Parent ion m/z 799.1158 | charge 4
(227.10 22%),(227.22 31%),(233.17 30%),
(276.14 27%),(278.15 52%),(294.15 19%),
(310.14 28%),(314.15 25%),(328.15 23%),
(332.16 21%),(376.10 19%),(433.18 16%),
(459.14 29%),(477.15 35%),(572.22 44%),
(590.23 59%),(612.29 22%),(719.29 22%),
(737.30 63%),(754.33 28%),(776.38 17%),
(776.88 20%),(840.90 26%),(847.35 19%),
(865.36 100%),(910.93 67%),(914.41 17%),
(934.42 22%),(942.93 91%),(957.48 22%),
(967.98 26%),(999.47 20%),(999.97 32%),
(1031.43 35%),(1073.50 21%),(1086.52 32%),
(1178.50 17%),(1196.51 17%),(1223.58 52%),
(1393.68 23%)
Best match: C[+45.9877]PETLFQPSFIGM[+15.9949]ESAGIHETTYNSIMK (prob. 0.90)
Assignments: internal PE (227.10), internal FQ (276.14), y2 (278.15), internal PET-18 (310.14), internal PSF-18 (314.15), internal PET (328.15), internal PSF (332.16), b3 (376.10), b4-18 (459.14), b4 (477.15), b5-18 (572.22), b5 (590.23), y10(2+) (612.29), b6-18 (719.29), b6 (737.30), y14(2+) (776.38), y14(2+) iso1 (776.88), y15(2+) (840.90), b7-18 (847.35), b7 (865.36), y17-64(2+) (910.93), y16(2+) (914.41), y17-17(2+) (934.42), y17(2+) (942.93), y8 (957.48), y18(2+) (999.47), y18(2+) iso1 (999.97), b9-18 (1031.43), y9 (1086.52), b10-18 (1178.50), b10 (1196.51), y10 (1223.58), y12 (1393.68)

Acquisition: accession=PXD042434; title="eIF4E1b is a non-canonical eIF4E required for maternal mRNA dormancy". Species sampled: Danio rerio. Digestion of the proteins employed trypsin. Tandem mass spectra were obtained by HCD.